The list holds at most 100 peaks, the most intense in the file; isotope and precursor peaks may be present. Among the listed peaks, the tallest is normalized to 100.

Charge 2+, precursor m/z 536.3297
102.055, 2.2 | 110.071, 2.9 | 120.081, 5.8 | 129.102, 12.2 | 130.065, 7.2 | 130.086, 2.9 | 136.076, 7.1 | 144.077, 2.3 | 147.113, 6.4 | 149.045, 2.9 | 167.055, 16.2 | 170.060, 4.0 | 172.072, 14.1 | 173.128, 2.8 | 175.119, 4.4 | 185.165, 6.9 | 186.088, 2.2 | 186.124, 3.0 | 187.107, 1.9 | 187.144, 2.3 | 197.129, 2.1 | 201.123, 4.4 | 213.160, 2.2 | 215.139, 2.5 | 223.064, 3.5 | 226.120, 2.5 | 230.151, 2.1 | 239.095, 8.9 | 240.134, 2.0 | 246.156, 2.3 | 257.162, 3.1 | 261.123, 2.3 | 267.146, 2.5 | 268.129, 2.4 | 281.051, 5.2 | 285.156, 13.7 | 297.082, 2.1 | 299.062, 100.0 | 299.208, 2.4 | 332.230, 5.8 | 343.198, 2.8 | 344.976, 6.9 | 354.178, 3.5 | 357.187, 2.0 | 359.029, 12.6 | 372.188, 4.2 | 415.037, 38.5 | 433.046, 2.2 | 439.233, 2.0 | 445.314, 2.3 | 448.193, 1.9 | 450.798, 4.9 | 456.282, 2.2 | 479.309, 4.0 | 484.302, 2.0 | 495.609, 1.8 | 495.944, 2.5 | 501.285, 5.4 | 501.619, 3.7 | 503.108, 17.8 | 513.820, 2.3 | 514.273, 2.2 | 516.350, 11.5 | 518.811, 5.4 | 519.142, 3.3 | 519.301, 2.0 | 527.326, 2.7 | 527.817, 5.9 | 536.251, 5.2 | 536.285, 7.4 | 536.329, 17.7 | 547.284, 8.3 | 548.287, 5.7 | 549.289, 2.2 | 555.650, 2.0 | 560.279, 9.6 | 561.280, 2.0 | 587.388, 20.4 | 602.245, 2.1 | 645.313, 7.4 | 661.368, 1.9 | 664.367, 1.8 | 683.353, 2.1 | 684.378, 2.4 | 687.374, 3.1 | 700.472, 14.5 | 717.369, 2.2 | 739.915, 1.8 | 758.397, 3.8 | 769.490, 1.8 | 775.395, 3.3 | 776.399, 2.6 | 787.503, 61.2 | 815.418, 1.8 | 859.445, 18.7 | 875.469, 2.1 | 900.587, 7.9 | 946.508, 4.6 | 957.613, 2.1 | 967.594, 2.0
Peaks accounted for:
m/z 787.503: y7
m/z 587.388: y5
m/z 536.329: p^2
m/z 700.472: y6
m/z 172.072: b2
m/z 285.156: b3
m/z 129.102: y1-H2O
m/z 516.350: y4
m/z 900.587: y8
m/z 147.113: y1
m/z 527.817: p-NH3^2
m/z 332.230: y2
m/z 450.798: y8^2
m/z 372.188: b4
m/z 479.309: y9^2
m/z 354.178: b4-H2O
m/z 257.162: a3
m/z 130.086: y1-NH3
m/z 343.198: SLAA internal
m/z 527.326: p-H2O^2
m/z 267.146: b3-H2O
m/z 268.129: b3-NH3
m/z 144.077: a2
m/z 445.314: y3
m/z 957.613: y9
m/z 769.490: y7-H2O
First choice: NGLSLAALK[Carbamidomethyl]K, probability 90%
Modifications: carbamidomethylation on K9
Elemental formula: C47H86N14O14
Calculated mass: 1070.6448 Da
Matched intensity: 35%
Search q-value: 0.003
Protein: Histone H1.5 (H1-5, P16401)
Residues: 58-67
Measured neutral mass: 1070.645 Da
Residues the ladder does not order: none

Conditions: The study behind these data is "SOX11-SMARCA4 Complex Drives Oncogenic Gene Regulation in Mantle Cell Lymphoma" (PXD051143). The sample originates from Homo sapiens. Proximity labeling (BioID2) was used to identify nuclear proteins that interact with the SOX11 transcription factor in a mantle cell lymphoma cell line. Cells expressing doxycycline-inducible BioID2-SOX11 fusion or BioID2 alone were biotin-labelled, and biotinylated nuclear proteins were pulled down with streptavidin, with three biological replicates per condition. Conditions of this sample: strain: JVM2; material: nuclear protein extract; genotype: BioID2 only (control); treatment: doxycycline 0.1 ug/mL and biotin 50 uM; time: 24 h; extract: streptavidin pull-down of biotinylated proteins. Proteolytic enzyme: trypsin. Acquisition details: instrument Orbitrap Fusion Lumos, fragmentation HCD.